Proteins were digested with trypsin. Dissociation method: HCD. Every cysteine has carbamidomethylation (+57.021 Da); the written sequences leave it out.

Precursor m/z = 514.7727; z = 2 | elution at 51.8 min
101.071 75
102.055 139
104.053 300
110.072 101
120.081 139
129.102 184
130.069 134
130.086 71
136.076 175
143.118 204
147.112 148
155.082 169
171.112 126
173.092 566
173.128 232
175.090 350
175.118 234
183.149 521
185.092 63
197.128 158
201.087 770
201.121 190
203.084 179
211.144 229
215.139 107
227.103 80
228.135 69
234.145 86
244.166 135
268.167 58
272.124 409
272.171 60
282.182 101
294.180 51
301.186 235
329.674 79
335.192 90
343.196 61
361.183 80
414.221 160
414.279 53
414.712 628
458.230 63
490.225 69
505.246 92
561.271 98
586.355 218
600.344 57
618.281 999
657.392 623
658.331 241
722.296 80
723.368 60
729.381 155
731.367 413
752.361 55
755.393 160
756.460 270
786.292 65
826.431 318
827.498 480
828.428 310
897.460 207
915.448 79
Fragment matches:
| m/z | ion |
|---|---|
| 175.118 | y1 |
| 361.183 | y3 |
| 490.225 | y4 |
| 561.271 | y5 |
| 618.281 | y6 |
| 731.367 | y7 |
| 828.428 | y8 |
| 414.712 | y8++ |
| 915.448 | y9 |
| 458.230 | y9++ |
| 201.121 | b2 |
| 173.128 | a2 |
| 268.167 | internal PLG |
| 102.055 | imm. E |
Candidates, best first:
1. LSPLGAEGER (99%)
Modified residues: none; Theoretical neutral mass: 1027.5298 Da; Error: +1.0 ppm; Intensity explained: 27%; Bond coverage: 8 of 9; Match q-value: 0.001; Neutral mass: 1027.531 Da